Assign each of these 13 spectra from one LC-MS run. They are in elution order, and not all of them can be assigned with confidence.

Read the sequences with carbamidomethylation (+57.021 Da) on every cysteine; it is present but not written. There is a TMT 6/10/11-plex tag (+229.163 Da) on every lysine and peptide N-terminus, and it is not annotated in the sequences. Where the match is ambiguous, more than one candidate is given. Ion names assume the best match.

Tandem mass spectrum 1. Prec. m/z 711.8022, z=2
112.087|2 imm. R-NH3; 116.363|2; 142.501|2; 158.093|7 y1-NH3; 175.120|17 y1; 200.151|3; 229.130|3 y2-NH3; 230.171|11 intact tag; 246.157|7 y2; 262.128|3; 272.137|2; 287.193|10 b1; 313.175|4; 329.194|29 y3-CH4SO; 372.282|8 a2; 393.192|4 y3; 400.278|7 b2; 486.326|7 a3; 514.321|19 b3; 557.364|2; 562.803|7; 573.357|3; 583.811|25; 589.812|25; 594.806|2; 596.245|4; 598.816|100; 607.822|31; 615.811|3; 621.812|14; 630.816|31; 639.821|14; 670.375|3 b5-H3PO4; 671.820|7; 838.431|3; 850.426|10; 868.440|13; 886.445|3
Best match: GLNSS(+79.97)M(+15.99)DM(+15.99)AR (confidence 50%); GLNS(+79.97)SM(+15.99)DM(+15.99)AR (confidence 45%)

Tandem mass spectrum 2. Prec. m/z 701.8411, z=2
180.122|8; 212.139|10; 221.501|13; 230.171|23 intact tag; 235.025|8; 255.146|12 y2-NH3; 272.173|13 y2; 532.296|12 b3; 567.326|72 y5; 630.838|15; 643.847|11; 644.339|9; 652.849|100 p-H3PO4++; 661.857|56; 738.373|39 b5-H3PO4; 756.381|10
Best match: TSNHS(+79.97)PPTPR (confidence 85%)
Modified residues: phosphorylation on S5; Cleavages seen: 3 of 9; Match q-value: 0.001; Order not shown by the fragments: T1-N3, H4-S5, P6-T8, P9-R10

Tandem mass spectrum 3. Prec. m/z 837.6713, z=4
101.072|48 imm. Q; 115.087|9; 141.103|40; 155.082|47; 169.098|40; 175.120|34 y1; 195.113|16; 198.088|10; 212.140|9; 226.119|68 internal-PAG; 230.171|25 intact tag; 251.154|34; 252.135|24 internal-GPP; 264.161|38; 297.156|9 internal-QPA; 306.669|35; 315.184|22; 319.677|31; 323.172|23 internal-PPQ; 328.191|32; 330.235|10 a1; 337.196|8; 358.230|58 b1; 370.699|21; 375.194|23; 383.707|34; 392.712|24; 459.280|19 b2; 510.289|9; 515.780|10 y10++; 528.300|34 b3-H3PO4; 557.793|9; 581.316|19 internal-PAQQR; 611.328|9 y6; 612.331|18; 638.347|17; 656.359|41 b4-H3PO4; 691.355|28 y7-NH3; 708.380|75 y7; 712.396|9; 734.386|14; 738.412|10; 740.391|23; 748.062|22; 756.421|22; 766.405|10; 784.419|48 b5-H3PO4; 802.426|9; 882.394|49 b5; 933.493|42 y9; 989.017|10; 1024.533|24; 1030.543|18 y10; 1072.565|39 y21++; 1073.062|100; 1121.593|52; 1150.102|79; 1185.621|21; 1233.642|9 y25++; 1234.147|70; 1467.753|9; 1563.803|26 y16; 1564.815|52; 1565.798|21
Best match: QTS(+79.97)QQPAGPPAQQRPPPQGGPPQPGPGPQR (confidence 85%)
Modified residues: phosphorylation on S3; Cleavages seen: 10 of 29; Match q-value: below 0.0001; Order not shown by the fragments: S3-Q5, P6-P9, P10-R14, P15-G20, P22-Q23, G25-Q29

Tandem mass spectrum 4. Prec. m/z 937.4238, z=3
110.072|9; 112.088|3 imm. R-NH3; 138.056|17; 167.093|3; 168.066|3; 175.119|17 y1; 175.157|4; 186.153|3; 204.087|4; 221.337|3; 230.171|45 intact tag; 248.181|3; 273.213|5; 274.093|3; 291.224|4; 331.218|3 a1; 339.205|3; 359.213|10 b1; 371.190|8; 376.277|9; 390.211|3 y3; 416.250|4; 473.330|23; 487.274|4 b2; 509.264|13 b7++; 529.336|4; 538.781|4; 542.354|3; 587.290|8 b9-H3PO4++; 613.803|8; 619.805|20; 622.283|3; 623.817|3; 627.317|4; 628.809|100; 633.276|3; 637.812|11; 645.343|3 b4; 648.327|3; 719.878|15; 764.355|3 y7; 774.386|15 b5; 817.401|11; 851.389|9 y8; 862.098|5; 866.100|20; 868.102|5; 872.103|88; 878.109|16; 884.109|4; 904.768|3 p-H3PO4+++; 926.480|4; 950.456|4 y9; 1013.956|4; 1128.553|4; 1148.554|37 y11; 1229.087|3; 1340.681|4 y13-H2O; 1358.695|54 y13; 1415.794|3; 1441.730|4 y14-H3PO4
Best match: EQGTESRS(+79.97)ST(+79.97)PLPTVSSSAENTR (confidence 45%); EQGTESRSS(+79.97)T(+79.97)PLPTVSSSAENTR (confidence 45%); EQGTES(+79.97)RSST(+79.97)PLPTVSSSAENTR (confidence 10%)

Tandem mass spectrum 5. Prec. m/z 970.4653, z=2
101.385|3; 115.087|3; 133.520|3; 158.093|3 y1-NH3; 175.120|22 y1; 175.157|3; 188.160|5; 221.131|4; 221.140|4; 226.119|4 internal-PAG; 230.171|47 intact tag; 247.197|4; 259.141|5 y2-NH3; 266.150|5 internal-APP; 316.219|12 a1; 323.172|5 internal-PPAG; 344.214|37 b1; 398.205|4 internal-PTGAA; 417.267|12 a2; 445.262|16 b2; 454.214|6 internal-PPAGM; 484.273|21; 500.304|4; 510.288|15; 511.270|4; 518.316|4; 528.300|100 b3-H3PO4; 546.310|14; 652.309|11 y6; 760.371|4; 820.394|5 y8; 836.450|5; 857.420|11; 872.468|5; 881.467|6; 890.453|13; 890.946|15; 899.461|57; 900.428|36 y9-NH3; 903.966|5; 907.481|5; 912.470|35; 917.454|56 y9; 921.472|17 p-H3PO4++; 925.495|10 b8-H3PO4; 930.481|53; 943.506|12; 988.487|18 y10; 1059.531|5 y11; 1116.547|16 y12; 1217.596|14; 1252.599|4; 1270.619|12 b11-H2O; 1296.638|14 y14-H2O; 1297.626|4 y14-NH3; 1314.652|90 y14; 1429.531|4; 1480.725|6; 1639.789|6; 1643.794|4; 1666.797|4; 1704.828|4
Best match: NTT(+79.97)PTGAAPPAGMTSTR (confidence 99%)
Modified residues: phosphorylation on T3; Cleavages seen: 10 of 16; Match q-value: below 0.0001; Order not shown by the fragments: P4-T5, P10-A11, G12-T16

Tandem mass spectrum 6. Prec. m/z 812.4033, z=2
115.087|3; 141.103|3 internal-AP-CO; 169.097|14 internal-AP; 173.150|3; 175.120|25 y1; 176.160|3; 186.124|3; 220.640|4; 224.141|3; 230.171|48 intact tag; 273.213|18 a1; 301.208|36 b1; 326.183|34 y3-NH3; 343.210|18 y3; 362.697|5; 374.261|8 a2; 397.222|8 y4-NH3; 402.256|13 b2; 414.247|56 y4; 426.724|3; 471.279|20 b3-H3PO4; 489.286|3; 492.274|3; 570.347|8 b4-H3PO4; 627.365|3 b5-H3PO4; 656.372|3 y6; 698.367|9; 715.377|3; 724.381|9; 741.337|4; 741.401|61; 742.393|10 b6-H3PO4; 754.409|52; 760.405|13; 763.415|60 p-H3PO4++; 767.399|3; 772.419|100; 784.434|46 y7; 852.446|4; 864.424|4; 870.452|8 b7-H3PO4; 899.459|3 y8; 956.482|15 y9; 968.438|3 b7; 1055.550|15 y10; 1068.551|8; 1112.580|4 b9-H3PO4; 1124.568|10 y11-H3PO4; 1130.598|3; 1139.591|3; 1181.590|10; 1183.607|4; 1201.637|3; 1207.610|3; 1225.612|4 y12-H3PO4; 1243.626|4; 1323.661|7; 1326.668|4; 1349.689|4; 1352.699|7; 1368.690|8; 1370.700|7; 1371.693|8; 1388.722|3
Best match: ATS(+79.97)VGDQLEAPAR (confidence 99%)
Modified residues: phosphorylation on S3; Cleavages seen: 10 of 12; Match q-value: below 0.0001; Order not shown by the fragments: L8-E9, P11-A12

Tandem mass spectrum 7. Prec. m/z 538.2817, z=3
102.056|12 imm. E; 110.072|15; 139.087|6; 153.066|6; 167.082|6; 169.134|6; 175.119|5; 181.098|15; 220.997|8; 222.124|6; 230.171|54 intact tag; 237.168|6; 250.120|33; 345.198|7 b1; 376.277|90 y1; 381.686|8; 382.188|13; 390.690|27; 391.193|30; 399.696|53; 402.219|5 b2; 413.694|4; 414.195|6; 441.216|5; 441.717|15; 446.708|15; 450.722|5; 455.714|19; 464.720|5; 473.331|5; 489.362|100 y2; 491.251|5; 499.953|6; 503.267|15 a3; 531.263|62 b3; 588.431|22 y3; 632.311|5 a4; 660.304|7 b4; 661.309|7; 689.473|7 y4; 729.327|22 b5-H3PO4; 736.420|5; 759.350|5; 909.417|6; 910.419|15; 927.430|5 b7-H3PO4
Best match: DGEES(+79.97)PTVLK (confidence 99%)
Modified residues: phosphorylation on S5; Cleavages seen: 8 of 9; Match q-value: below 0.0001; Order not shown by the fragments: S5-P6

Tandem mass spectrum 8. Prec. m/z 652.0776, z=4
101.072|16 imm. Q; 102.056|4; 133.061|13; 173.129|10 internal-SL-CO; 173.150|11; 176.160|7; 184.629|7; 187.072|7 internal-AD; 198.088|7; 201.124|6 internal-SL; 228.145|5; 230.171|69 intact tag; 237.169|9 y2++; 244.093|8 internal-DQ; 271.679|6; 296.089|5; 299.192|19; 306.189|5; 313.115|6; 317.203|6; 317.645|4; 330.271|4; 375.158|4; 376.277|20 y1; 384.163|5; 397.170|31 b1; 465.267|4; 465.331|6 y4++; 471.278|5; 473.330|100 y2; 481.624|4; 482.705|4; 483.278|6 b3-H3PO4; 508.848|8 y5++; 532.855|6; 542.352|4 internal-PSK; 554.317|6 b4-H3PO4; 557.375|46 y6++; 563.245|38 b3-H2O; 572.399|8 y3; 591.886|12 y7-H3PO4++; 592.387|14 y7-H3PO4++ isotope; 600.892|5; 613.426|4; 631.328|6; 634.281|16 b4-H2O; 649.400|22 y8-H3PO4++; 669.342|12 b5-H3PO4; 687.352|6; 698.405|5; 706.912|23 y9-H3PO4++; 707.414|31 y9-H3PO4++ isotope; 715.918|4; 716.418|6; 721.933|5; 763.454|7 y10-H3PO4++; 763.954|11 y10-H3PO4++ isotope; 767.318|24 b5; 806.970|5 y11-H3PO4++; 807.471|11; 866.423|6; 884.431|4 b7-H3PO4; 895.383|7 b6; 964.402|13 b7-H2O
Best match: S(+79.97)PSADQSLDDS(+79.97)PSKVPK (confidence 98%)
Modified residues: phosphorylation on S1 and phosphorylation on S11; Cleavages seen: 9 of 16; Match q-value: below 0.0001; Order not shown by the fragments: P2-D5, S7-S11

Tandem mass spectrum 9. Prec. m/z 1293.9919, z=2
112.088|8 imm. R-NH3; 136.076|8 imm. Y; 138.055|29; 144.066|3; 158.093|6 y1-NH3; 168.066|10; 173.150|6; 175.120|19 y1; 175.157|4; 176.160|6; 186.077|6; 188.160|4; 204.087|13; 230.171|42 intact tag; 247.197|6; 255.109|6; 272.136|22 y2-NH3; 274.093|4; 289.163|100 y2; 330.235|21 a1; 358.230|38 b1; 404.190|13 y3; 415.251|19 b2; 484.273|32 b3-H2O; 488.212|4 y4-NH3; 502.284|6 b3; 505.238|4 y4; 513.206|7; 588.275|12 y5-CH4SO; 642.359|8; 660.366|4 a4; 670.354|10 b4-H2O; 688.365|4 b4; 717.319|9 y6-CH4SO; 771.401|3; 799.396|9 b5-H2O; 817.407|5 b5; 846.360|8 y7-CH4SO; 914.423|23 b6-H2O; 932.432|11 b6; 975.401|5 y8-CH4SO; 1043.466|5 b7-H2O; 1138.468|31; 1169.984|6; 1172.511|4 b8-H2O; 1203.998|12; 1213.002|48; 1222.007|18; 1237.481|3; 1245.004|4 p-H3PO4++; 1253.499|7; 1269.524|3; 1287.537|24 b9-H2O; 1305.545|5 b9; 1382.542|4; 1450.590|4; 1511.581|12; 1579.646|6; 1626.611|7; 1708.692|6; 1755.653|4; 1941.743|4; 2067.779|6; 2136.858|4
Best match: QGSWEDEEDY(+79.97)EEEM(+15.99)TDNR (confidence 55%); QGS(+79.97)WEDEEDYEEEM(+15.99)TDNR (confidence 40%)

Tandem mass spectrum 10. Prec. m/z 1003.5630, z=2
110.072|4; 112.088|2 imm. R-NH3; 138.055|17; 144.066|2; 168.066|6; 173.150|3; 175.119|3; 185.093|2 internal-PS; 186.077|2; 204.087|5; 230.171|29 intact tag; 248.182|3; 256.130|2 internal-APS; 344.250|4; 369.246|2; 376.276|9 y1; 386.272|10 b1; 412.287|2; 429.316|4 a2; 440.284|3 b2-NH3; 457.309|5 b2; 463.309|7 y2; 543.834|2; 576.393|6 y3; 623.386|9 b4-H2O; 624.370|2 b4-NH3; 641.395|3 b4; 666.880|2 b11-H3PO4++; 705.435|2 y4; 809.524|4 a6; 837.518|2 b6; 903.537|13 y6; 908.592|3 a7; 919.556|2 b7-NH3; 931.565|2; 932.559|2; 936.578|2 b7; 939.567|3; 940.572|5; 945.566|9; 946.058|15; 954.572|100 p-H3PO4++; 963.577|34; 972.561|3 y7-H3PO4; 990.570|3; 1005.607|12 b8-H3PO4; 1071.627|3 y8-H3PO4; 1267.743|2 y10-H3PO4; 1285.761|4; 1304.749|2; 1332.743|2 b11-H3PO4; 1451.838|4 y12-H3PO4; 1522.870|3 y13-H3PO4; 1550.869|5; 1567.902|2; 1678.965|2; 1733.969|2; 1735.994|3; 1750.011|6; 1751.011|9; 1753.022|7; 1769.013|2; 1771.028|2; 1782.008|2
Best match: RAPSPVVS(+79.97)PTELSK (confidence 99%)
Modified residues: phosphorylation on S8; Cleavages seen: 10 of 13; Order not shown by the fragments: P3-S4, P5-V6, P9-T10

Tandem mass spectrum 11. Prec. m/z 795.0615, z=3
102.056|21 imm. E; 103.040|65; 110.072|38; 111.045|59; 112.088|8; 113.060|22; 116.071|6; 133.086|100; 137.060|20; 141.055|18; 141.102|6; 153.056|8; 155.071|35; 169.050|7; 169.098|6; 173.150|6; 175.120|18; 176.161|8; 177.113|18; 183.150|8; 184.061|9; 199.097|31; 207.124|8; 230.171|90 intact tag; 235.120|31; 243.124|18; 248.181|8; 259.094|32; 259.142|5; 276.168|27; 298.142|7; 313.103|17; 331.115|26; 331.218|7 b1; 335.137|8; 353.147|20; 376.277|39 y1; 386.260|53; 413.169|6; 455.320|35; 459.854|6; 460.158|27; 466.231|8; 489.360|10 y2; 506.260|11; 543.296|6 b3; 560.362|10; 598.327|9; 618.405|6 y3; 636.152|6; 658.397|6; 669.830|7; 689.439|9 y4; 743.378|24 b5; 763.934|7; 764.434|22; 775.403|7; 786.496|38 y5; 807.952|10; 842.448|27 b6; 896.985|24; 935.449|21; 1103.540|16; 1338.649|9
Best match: TPDAEVSS(+79.97)PSESTPAELK (confidence 65%); TPDAEVS(+79.97)SPSESTPAELK (confidence 10%); TPDAEVSSPSEST(+79.97)PAELK (confidence 5%)

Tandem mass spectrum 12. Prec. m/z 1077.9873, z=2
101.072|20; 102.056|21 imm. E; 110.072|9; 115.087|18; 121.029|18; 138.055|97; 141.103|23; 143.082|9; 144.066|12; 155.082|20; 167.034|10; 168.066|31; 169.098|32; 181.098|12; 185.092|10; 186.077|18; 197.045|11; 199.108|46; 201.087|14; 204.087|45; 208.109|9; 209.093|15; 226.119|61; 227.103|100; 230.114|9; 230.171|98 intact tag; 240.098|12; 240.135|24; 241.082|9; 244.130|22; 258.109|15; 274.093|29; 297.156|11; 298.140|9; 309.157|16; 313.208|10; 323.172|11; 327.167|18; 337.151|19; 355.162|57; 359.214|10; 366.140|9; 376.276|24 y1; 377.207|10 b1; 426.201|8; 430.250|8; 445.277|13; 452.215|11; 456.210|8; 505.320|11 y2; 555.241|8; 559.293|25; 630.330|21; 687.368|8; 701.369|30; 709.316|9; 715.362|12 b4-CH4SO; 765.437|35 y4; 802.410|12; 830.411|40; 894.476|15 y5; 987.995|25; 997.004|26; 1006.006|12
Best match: M(+15.99)WSES(+79.97)SLDEPYEK (confidence 35%); M(+15.99)WS(+79.97)ESSLDEPYEK (confidence 35%); M(+15.99)WSESS(+79.97)LDEPYEK (confidence 20%)

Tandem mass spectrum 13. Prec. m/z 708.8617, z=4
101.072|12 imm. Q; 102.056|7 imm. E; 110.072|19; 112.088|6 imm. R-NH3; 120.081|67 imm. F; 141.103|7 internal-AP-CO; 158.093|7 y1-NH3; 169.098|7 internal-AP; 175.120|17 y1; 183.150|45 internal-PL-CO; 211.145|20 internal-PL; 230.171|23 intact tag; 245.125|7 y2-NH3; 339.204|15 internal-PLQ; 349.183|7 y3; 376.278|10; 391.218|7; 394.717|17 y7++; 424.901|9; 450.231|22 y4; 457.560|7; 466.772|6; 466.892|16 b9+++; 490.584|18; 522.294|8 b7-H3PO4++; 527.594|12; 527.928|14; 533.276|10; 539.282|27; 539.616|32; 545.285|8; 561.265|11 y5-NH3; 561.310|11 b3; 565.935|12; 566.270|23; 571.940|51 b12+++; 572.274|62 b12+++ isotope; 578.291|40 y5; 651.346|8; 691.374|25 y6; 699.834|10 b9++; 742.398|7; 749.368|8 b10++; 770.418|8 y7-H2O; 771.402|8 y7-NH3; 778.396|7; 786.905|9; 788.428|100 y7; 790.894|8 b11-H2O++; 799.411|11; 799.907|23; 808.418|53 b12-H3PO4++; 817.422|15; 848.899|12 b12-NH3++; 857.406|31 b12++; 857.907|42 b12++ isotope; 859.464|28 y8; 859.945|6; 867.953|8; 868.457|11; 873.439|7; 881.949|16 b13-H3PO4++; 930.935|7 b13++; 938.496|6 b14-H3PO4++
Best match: TTETRRS(+79.97)QEVTDFLAPLQTSSR (confidence 50%); TTET(+79.97)RRSQEVTDFLAPLQTSSR (confidence 30%); T(+79.97)TETRRSQEVTDFLAPLQTSSR (confidence 10%); TT(+79.97)ETRRSQEVTDFLAPLQTSSR (confidence 5%)

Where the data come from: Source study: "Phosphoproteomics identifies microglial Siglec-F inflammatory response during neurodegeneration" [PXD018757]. The sample material stems from Mus musculus. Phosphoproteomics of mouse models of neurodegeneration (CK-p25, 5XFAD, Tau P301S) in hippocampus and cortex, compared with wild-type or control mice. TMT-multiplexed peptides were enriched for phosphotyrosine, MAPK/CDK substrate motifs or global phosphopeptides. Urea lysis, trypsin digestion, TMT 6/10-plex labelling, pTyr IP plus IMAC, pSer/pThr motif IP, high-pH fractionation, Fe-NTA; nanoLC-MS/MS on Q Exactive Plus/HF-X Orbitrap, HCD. Sample details: method: TMT labelled, phosphopeptide enrichment, LC-MS/MS. Protein cleavage by trypsin. Fragmentation mode: HCD.